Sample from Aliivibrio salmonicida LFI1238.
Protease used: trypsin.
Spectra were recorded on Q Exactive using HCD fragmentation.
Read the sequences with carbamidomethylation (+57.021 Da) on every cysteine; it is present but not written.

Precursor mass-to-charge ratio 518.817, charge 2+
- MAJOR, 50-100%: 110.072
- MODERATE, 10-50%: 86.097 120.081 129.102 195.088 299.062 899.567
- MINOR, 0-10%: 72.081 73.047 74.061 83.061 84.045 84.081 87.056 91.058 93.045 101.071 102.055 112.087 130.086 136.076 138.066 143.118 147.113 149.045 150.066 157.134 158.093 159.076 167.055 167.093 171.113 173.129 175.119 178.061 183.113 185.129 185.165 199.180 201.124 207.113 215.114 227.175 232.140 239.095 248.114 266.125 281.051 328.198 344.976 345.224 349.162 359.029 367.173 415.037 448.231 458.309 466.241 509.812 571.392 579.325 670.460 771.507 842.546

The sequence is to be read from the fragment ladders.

In neutral form, the 2+ precursor at m/z 518.817 has a mass of 1035.619 Da.

y series (read from the C-terminus; start 19.018, water plus a proton):
y1 175.119: +156.101 = R
y2 232.140: +57.021 = G
y3 345.224: +113.084 = L/I
y4 458.309: +113.085 = L/I
y5 571.392: +113.083 = L/I
y6 670.460: +99.068 = V
y7 771.507: +101.047 = T
y8 842.546: +71.039 = A
y9 899.567: +57.021 = G
Delta mass, final y ion to intact peptide (MH+): 137.06 = H

b fragments, read from the N-terminus, starting with one proton (1.007):
b2 195.088: +194.081 = a mass that would fit G + H
b3 266.125: +71.037 = A
b4 367.173: +101.048 = T
b5 466.241: +99.068 = V
b6 579.325: +113.084 = L/I

HGATVILLGR is the matched peptide, and its calculated mass is 1035.619 Da. The ladders do not distinguish L from I.

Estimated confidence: 99%
Explained peaks: 72.081: V immonium, 74.061: T immonium, 86.097: L/I immonium, 110.072: H immonium, 112.087: R-NH3 immonium, 143.118: int LG-CO, 158.093: y1-NH3, 167.093: a2, 171.113: int LG, 173.129: int TV-CO, 175.119: y1, 183.113: int TV-H2O, 195.088: b2, 199.180: int IL-CO, 201.124: int TV, 215.114: y2-NH3, 227.175: int IL, 232.140: y2, 248.114: b3-H2O, 266.125: b3, 328.198: y3-NH3, 345.224: y3, 349.162: b4-H2O, 367.173: b4, 448.231: b5-H2O, 458.309: y4, 466.241: b5, 509.812: prec-H2O^2, 571.392: y5, 579.325: b6, 670.460: y6, 771.507: y7, 842.546: y8, 899.567: y9